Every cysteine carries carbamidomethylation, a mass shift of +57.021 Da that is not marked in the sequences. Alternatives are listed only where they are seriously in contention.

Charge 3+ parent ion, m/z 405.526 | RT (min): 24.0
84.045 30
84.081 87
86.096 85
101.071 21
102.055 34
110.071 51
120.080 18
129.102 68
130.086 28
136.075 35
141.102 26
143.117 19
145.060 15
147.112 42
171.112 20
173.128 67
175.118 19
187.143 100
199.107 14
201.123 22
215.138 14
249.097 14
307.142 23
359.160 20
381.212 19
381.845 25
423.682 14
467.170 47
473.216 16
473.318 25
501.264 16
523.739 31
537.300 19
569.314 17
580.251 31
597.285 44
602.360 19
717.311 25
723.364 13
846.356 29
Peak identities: 147.112 -> y1+ +K; 307.142 -> y2+ +C; 467.170 -> y3+ +C; 580.251 -> y4+ +I; 717.311 -> y5+ +H; 359.160 -> y5++; 846.356 -> y6+ +E; 423.682 -> y6++; 473.216 -> y7++ +V; 523.739 -> y8++ +T; 381.845 -> y9+++ +P; 129.102 -> y1-H2O+; 130.086 -> y1-NH3+; 141.102 -> a2+; 84.045 -> immonium E-H2O; 84.081 -> immonium K-NH3; 86.096 -> immonium L/I; 102.055 -> immonium E; 110.071 -> immonium H
Ranked matches:
1. APTVEHICCK (99%)
Modifications: only the fixed ones; Chemical formula: C50H83N15O16S2; Calculated mass: 1213.5584 Da; Intensity explained: 56%; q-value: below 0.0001; Residues the ladder does not order: none

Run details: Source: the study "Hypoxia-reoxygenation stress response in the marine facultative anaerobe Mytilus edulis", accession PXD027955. Source species: Mytilus edulis. The sample: material: digestive gland mitochondria; extract: phosphoprotein enrichment; treatment: normoxic control. Digestion: trypsin. Instrument: Q Exactive.